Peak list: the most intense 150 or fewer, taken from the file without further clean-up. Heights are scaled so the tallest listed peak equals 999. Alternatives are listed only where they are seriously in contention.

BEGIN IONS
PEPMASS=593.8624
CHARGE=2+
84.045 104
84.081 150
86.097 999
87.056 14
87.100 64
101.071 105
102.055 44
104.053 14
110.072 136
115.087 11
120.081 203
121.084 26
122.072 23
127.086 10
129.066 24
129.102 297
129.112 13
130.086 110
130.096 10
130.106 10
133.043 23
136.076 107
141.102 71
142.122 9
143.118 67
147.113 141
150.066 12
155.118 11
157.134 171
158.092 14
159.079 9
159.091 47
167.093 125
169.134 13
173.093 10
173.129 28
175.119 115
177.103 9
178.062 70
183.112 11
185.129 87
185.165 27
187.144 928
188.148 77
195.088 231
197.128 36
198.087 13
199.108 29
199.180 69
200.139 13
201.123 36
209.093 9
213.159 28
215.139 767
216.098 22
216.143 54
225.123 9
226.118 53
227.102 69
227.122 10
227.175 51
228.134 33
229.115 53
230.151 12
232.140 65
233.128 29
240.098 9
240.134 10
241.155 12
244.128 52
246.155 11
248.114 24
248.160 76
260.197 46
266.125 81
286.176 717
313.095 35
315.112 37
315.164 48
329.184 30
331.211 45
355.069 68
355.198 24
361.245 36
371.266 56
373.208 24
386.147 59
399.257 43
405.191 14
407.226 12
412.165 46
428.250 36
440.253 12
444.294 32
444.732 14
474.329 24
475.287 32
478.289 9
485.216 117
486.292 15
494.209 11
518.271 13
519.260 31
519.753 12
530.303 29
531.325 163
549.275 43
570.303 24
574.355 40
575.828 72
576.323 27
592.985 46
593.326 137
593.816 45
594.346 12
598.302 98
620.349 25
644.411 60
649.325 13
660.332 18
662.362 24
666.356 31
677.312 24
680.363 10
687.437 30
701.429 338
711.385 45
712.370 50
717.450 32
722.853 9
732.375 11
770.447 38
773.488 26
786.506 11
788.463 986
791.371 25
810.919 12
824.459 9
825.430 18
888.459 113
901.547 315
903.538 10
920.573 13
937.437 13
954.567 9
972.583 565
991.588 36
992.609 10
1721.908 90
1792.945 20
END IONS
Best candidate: TLAISGLSIVGR - 0.99
Chemical formula: C52H95N15O16 | Calculated monoisotopic mass: 1185.7081 Da | Precursor mass error: +1.8 ppm | Share of listed intensity explained: 58% | Neutral mass: 1185.710 Da | Order taken from the database: T1-L2
Fragment ions: 86.097 (immonium L/I), 87.100 (immonium L/I M+1), 129.112 (immonium R), 157.134 (int(LA-CO)), 158.092 (y1-NH3), 173.129 (int(IS-CO)), 175.119 (y1), 183.112 (int(IS-H2O)), 185.129 (int(LA)), 185.165 (int(IV-CO)), 187.144 (a2), 188.148 (a2 M+1), 197.128 (b2-H2O), 201.123 (int(IS)), 213.159 (int(IV)), 215.139 (b2), 216.143 (b2 M+1), 232.140 (y2), 286.176 (b3), 329.184 (int(AISG)), 331.211 (y3), 371.266 (a4), 399.257 (b4), 444.294 (y4), 486.292 (b5), 531.325 (y5), 644.411 (y6), 701.429 (y7), 770.447 (y8-H2O), 788.463 (y8), 901.547 (y9), 954.567 (y10-H2O), 972.583 (y10)

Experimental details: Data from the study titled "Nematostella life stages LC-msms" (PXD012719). organism=Nematostella vectensis. For digestion, trypsin was used. MS/MS acquired on Q Exactive. Charge deconvolution was applied to those fragments whose charge was readable.